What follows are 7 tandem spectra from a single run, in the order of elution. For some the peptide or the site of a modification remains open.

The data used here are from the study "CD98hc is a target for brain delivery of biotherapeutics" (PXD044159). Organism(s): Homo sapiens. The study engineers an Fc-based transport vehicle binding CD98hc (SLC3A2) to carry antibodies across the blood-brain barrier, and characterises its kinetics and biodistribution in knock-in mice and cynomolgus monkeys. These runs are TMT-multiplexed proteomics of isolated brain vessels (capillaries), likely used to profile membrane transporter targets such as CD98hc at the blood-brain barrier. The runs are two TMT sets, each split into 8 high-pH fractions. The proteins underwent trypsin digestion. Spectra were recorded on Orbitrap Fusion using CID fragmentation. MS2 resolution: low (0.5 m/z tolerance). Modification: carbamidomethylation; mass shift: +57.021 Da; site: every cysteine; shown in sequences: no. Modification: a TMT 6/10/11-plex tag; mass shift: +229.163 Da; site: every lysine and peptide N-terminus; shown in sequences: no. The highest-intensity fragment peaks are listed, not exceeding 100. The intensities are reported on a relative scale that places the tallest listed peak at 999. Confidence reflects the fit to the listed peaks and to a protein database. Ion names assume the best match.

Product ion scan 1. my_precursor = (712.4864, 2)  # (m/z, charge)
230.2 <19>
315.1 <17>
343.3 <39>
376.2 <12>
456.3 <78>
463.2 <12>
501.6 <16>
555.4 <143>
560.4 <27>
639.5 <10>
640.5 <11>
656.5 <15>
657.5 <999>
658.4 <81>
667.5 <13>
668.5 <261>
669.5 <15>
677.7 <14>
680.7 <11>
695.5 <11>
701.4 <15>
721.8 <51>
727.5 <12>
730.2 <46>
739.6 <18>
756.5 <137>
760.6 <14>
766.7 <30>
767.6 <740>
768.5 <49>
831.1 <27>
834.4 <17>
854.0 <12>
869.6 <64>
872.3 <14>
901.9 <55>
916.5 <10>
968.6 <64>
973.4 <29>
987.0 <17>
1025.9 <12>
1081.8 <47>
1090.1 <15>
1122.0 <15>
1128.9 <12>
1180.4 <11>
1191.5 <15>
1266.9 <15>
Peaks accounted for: 376.2 = y1 +K, 560.4 = y3 +PS, 657.5 = y4 +P, 756.5 = y5 +V, 869.6 = y6 +L, 968.6 = y7 +V, 1081.8 = y8 +I, 343.3 = b1 +L, 456.3 = b2 +I, 555.4 = b3 +V, 668.5 = b4 +L, 767.6 = b5 +V, 658.4 = y4 isotope, 669.5 = b4 isotope, 768.5 = b5 isotope
Interpretation: LIVLVPPSK
Match probability: 0.90
Could also be: LLVLVPPSK [0.10]
The I/L forms fit the peaks equally well.
Molecular formula: C63[13C]8H124N12[15N]2O15; Precursor error: +0.2 ppm; Matched intensity: 82%

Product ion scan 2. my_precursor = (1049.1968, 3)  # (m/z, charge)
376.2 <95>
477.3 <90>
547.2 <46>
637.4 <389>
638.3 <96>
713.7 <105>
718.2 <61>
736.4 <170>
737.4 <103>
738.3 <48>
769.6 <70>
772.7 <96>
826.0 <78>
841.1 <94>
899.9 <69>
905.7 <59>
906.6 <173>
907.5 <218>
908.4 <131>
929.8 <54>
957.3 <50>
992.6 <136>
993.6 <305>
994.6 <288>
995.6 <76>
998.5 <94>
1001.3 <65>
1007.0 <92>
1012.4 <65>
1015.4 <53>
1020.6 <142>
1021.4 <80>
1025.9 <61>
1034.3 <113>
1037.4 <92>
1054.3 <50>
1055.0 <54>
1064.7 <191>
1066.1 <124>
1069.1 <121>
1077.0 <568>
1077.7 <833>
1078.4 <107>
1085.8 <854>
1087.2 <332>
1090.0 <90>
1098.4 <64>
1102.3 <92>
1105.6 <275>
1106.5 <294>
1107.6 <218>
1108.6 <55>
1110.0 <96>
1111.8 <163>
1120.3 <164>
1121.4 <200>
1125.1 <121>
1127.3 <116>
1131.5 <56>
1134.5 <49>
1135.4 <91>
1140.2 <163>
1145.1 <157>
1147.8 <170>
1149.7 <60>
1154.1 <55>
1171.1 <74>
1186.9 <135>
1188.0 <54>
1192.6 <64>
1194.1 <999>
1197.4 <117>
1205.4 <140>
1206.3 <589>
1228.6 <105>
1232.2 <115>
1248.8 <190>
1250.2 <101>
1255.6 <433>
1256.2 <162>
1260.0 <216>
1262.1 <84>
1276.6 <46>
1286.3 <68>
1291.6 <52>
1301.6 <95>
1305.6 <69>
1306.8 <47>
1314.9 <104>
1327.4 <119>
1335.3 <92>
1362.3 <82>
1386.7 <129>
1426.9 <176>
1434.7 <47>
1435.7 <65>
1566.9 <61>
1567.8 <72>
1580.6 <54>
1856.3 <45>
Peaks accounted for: 376.2 = y1 +K, 477.3 = y2 +T, 637.4 = y3 +C, 736.4 = y4 +V, 906.6 = y6 +GI, 993.6 = y7 +S, 1106.5 = y8 +L, 1291.6 = y10 +GQ, 1020.6 = y16^2, 992.6 = b7, 1105.6 = b8 +I, 1192.6 = b9 +S, 1434.7 = b11 +NQ, 1120.3 = b18^2, 1205.4 = b20^2 +GI, 1077.0 = y17^2 or b17^2, 638.3 = y3 isotope, 737.4 = y4 isotope, 1107.6 = y8 isotope
Interpretation: TGPCFTVISNQMCQGQLSGIVCTK picked at isotope +1
Match probability: 0.45
Could also be: TGPCFTVISNQ[Deamidated]MCQGQLSGIVCTK [0.25]; TGPCFTVISNQMCQ[Deamidated]GQLSGIVCTK [0.15]; TGPCFTVISN[Deamidated]QMCQGQLSGIVCTK [0.05]

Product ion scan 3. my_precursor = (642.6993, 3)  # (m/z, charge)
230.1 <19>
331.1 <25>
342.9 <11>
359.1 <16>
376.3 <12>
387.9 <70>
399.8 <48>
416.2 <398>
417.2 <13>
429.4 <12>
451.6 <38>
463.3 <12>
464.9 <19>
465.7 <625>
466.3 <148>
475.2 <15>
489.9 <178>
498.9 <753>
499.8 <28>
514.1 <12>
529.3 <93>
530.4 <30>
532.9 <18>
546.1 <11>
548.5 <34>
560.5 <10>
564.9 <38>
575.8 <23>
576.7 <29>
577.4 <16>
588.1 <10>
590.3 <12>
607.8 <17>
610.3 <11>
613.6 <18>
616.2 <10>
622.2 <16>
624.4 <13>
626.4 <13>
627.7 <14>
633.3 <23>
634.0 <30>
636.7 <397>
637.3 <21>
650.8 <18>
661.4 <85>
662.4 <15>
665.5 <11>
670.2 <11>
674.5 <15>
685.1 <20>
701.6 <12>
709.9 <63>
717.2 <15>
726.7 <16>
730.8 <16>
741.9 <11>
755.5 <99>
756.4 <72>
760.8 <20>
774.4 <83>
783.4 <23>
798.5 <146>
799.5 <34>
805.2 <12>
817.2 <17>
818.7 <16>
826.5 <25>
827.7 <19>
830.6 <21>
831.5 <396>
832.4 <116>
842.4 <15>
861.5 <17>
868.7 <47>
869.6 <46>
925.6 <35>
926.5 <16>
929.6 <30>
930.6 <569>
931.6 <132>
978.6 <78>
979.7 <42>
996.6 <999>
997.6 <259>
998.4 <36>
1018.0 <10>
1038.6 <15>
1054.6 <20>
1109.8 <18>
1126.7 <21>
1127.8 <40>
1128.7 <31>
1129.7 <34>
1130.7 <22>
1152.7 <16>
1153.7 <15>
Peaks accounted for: 798.5 = y6, 399.8 = y6^2, 996.6 = y8 +PT, 498.9 = y8^2, 548.5 = y9^2 +V, 661.4 = b4, 774.4 = b5 +I, 831.5 = b6 +G, 416.2 = b6^2, 930.6 = b7 +V, 465.7 = b7^2, 1128.7 = b9 +PT, 564.9 = b9^2, 783.4 = b13^2, 978.6 = y8-H2O, 489.9 = y8-H2O^2, 636.7 = precursor-H2O^3, 662.4 = b4 isotope, 799.5 = y6 isotope, 832.4 = b6 isotope, 931.6 = b7 isotope, 979.7 = y8-H2O isotope, 997.6 = y8 isotope
Interpretation: TCVAIGVPTPIINWR
Match probability: 0.99
Molecular formula: C85[13C]4H145N22[15N]O22S; Precursor error: +0.0 ppm; Matched intensity: 75%

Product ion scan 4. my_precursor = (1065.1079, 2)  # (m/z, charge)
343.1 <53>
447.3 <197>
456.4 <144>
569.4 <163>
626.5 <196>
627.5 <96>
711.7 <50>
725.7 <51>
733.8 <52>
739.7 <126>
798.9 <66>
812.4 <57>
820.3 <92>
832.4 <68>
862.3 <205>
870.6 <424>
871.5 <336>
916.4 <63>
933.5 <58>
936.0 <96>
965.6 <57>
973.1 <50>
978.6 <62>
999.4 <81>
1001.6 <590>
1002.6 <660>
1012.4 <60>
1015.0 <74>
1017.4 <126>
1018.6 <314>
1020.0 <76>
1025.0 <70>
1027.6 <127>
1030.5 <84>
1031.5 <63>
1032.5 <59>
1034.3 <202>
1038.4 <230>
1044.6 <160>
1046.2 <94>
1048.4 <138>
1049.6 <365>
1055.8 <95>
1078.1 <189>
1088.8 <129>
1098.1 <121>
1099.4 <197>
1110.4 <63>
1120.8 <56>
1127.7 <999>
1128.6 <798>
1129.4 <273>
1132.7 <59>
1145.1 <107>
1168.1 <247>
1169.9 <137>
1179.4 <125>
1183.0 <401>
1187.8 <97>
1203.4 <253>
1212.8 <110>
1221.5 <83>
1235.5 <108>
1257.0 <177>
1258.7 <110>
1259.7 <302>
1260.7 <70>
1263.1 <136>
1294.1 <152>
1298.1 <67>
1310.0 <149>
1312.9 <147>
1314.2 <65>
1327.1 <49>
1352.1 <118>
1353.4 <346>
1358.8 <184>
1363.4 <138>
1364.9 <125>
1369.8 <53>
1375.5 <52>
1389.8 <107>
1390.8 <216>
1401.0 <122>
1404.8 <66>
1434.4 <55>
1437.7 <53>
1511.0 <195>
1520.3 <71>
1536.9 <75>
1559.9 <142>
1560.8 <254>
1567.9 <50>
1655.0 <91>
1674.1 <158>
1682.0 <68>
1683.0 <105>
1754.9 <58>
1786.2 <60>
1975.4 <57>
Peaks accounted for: 447.3 = y2 +AK, 862.3 = y5 +HYD, 933.5 = y6 +A, 1030.5 = y7 +P, 1127.7 = y8 +P, 1258.7 = y9 +M, 1389.8 = y10 +M, 1559.9 = y12 +GL, 1786.2 = y14 +IL, 343.1 = b1 +L, 456.4 = b2 +I, 569.4 = b3 +L, 626.5 = b4 +G, 739.7 = b5 +L, 870.6 = b6 +M, 1001.6 = b7 +M, 1682.0 = b13, 916.4 = y6-NH3, 711.7 = a5, 1055.8 = precursor-H2O^2, 627.5 = b4 isotope, 1031.5 = y7 isotope, 1128.6 = y8 isotope
Interpretation: LILGLMMPPAHYDAK picked at isotope +1
Match probability: 0.99
Molecular formula: C93[13C]8H164N20[15N]2O23S2; Matched intensity: 32%

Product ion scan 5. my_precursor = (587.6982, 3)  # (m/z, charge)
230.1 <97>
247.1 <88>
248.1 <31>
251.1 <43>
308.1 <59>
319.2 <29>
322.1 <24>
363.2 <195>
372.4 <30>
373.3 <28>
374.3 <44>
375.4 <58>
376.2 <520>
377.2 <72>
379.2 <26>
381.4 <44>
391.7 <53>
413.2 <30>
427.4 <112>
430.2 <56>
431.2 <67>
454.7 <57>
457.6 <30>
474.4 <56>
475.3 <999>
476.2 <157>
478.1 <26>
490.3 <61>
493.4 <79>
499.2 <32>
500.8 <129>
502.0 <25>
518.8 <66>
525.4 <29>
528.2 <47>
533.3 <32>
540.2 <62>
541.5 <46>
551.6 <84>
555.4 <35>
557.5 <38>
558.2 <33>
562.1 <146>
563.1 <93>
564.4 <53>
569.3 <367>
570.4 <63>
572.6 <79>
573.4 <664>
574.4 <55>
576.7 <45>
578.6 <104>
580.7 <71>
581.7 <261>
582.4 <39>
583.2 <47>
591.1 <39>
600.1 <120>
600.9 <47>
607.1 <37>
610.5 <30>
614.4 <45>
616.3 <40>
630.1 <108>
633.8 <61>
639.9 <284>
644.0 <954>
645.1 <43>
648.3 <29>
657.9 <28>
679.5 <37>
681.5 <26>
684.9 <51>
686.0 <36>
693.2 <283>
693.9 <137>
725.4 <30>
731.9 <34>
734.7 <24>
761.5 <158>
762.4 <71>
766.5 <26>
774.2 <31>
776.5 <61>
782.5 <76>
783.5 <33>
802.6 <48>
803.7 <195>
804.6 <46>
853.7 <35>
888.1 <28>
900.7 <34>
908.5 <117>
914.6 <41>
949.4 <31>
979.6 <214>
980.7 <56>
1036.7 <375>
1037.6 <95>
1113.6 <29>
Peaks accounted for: 376.2 = y1 +K, 475.3 = y2 +V, 363.2 = y4^2 +HL, 782.5 = y5 +G, 427.4 = y6^2 +A, 500.8 = y7^2 +F, 761.5 = b5, 908.5 = b6 +F, 979.6 = b7 +A, 1036.7 = b8 +G, 644.0 = b10^2 +HL, 693.2 = b11^2 +V, 578.6 = b9-H2O^2, 581.7 = precursor-H2O^3, 377.2 = y1 isotope, 476.2 = y2 isotope, 762.4 = b5 isotope, 783.5 = y5 isotope, 980.7 = b7 isotope, 1037.6 = b8 isotope
Interpretation: GLFTLFAGHLVK
Match probability: 0.99
Molecular formula: C80[13C]8H139N17[15N]2O18; Precursor error: -1.5 ppm; Matched intensity: 49%

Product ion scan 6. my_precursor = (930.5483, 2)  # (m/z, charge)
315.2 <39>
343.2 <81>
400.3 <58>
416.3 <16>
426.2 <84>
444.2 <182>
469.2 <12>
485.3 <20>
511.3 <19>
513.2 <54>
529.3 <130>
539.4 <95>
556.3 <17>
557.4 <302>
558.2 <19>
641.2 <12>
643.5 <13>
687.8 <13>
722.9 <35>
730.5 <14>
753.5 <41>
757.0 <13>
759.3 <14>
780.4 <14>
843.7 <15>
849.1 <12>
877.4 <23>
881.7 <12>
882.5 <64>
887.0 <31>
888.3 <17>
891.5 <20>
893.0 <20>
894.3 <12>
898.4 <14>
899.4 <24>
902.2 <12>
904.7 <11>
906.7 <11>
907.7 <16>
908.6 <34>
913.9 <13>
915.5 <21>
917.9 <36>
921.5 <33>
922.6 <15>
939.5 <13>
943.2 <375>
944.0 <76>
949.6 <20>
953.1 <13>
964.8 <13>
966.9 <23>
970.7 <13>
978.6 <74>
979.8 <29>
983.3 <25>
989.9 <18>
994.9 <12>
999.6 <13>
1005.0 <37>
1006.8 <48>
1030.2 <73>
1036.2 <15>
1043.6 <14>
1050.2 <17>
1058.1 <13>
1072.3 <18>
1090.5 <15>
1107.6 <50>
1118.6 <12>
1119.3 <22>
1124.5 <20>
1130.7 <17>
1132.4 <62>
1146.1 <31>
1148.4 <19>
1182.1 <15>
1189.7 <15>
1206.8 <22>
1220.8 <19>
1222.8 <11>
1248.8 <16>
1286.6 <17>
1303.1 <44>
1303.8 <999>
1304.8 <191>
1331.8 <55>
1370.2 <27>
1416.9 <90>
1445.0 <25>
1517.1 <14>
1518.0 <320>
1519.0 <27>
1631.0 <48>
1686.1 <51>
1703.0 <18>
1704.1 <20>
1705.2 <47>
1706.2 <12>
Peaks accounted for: 529.3 = y4, 877.4 = y7 +FSN, 978.6 = y8 +T, 1107.6 = y9 +Q[Deamidated], 1206.8 = y10 +V, 1303.8 = y11 +P, 1416.9 = y12 +I, 1518.0 = y13 +T, 343.2 = b1 +I, 444.2 = b2 +T, 557.4 = b3 +I, 753.5 = b5 +PV, 882.5 = b6 +Q[Deamidated], 1331.8 = b10, 1445.0 = b11 +L, 1686.1 = b13 +QI, 426.2 = b2-H2O, 539.4 = b3-H2O, 315.2 = a1, 558.2 = b3 isotope, 979.8 = y8 isotope, 1304.8 = y11 isotope, 1519.0 = y13 isotope
Interpretation: ITIPVQ[Deamidated]TFSNLQIR
Match probability: 0.90
Molecular formula: C82[13C]4H143N20[15N]O24; Precursor error: +5.4 ppm; Matched intensity: 59%

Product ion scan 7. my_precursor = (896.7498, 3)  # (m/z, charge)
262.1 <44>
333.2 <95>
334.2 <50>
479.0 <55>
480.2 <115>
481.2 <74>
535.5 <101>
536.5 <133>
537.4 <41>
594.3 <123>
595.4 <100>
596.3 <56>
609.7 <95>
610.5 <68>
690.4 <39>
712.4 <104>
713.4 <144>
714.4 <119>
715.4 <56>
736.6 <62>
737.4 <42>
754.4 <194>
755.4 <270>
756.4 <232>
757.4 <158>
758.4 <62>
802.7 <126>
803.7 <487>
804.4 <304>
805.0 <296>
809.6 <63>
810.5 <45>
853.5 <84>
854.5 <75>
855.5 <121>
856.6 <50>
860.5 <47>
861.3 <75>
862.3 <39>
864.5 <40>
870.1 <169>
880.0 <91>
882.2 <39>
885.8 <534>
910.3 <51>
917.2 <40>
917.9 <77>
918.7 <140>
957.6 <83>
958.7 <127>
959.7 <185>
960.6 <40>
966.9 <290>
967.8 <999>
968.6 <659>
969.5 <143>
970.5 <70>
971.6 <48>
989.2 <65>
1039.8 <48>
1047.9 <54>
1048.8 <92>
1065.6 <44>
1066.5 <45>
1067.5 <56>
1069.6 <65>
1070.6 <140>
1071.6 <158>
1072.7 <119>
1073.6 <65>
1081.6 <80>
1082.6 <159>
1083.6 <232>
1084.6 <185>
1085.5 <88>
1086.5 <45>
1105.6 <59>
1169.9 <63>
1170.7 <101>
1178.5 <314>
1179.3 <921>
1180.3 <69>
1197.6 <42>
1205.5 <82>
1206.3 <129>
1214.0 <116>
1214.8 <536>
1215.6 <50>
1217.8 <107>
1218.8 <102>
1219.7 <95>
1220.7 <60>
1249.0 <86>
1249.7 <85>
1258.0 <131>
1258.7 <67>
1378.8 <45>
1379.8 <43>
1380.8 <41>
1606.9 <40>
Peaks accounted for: 262.1 = y2 +SR, 333.2 = y3 +A, 480.2 = y4 +F, 594.3 = y5 +N, 754.4 = y6 +C, 853.5 = y7 +V, 1081.6 = y9 +NN, 1071.6 = b7, 1378.8 = b9 +FC, 803.7 = b11^2 +NI, 860.5 = b12^2 +N, 966.9 = b14^2 +NV, 1072.7 = b7 isotope, 1379.8 = b9 isotope
Interpretation: FSTMPFMFCNINNVCNFASR picked at isotope +2
Match probability: 0.55
Could also be: FSTMPFMFCNINN[Deamidated]VCNFASR picked at isotope +1 [0.25]
The 1 Da shift has two readings: isotope or deamidation.